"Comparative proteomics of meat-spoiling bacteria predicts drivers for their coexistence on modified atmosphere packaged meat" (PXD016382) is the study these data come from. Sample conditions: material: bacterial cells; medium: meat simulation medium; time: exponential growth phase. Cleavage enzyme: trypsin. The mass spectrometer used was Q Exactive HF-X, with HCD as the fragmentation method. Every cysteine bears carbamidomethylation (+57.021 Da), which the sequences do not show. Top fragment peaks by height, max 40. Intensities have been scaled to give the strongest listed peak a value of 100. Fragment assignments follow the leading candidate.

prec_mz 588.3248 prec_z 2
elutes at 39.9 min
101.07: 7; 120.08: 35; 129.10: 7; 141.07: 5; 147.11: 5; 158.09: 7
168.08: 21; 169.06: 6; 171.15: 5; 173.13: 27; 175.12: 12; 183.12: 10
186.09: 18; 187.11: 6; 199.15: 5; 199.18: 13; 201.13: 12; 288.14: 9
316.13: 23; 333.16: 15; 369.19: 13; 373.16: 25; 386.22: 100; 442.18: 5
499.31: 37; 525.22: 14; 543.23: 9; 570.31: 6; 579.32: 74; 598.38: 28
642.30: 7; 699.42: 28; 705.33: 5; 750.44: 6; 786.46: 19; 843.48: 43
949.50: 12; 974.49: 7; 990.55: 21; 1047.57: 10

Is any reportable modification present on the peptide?
No reportable modification.

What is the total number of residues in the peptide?
11 amino acid residues.

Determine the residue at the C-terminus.
R (arginine).

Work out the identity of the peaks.
- 101.07: a1
- 120.08: immonium F
- 158.09: a2
- 168.08: b2-H2O
- 169.06: b2-NH3
- 173.13: TV-CO internal
- 175.12: y1
- 183.12: TV-H2O internal
- 186.09: b2
- 201.13: TV internal
- 316.13: b3-NH3
- 333.16: b3
- 369.19: y3-NH3
- 373.16: b4-NH3
- 386.22: y3
- 499.31: y4
- 579.32: p-H2O²⁺
- 598.38: y5
- 699.42: y6
- 786.46: y7
- 843.48: y8
- 990.55: y9
- 1047.57: y10

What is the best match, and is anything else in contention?
QGFGSTVIPNR
Confidence: 0.90

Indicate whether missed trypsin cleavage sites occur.
It has none.